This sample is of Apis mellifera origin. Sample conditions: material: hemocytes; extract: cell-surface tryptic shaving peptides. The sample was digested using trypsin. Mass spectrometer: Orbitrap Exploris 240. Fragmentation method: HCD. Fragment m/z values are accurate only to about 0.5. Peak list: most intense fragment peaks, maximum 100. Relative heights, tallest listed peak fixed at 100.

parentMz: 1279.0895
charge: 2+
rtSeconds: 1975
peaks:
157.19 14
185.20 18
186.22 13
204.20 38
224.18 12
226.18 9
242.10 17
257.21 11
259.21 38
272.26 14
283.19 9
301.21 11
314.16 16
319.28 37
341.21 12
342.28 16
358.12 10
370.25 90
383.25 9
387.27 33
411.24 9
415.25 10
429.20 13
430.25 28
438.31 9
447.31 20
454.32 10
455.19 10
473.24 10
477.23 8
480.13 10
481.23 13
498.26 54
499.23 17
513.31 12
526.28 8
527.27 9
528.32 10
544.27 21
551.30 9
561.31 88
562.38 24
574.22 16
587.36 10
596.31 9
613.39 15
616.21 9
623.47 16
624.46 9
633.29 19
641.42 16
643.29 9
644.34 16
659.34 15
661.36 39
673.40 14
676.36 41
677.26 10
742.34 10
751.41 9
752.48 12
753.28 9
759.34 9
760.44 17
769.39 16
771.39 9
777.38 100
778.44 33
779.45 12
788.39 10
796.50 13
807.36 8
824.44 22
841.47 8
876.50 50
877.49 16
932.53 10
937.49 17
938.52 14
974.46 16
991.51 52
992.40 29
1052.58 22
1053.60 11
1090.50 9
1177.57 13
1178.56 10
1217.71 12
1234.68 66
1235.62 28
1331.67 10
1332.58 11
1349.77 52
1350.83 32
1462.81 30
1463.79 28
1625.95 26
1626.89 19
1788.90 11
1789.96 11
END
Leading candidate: TGLPSGQQYYLDGSVDVTDNQDGK
Match confidence: 0.99
Mods: none
Theoretical neutral mass: 2556.1616 Da
Precursor error: +1.1 ppm
Share of listed intensity explained: 57%
Backbone bonds with an ion: 18 of 23
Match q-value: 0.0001
Observed mass: 2556.164 Da
Annotated peaks: 204.20 (y2), 319.28 (y3), 447.31 (y4), 561.31 (y5), 676.36 (y6), 777.38 (y7), 876.50 (y8), 991.51 (y9), 1090.50 (y10), 1177.57 (y11), 1234.68 (y12), 1349.77 (y13), 1462.81 (y14), 1625.95 (y15), 1788.90 (y16), 272.26 (b3), 513.31 (b6), 641.42 (b7), 769.39 (b8), 932.53 (b9), 301.21 (y3-H2O), 430.25 (y4-NH3), 544.27 (y5-NH3), 659.34 (y6-NH3), 760.44 (y7-NH3), 974.46 (y9-NH3), 1331.67 (y13-H2O), 438.31 (b5-H2O), 623.47 (b7-H2O), 751.41 (b8-H2O), 752.48 (b8-NH3), 341.21 (a4), 613.39 (a7), 562.38 (y5 isotope), 677.26 (y6 isotope), 778.44 (y7 isotope), 877.49 (y8 isotope), 992.40 (y9 isotope), 1178.56 (y11 isotope), 1235.62 (y12 isotope), 1350.83 (y13 isotope), 1463.79 (y14 isotope), 1626.89 (y15 isotope), 1789.96 (y16 isotope)